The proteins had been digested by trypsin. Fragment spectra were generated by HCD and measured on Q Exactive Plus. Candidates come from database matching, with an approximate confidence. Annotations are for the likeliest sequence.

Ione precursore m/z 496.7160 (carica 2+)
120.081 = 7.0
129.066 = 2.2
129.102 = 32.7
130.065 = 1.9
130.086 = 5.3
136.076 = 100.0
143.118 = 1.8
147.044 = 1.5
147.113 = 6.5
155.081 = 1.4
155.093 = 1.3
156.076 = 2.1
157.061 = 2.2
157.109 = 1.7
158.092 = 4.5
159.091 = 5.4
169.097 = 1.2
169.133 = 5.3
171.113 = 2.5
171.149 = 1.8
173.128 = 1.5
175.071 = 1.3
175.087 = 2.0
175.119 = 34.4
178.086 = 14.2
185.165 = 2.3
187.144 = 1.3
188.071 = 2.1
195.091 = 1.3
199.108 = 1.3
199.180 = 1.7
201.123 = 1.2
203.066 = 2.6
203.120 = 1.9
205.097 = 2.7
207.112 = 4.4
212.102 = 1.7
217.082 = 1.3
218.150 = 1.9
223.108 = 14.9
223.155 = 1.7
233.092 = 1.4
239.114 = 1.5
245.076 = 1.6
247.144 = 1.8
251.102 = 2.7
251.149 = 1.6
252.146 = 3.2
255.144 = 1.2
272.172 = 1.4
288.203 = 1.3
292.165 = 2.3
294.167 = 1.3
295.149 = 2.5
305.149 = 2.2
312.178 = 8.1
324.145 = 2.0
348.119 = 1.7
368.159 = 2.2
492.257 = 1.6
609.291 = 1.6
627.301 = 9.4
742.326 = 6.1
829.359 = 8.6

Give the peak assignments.
ion	m/z
immonium Y	136.076
y_1-18	157.109
y_1-17	158.092
immonium W	159.091
internal-SD-28	175.071
y_1	175.119
internal-SD	203.066
internal-DE-28	217.082
a_2	223.108
b_2-18	233.092
internal-DE	245.076
b_2	251.102
y_2-18	294.167
y_2-17	295.149
y_4-18^2	305.149
y_2	312.178
internal-WH	324.145
b_3-18	348.119
y_4-18	609.291
y_4	627.301
y_5	742.326
y_6	829.359

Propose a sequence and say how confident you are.
YSDEWHR 95%

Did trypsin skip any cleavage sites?
No site was missed.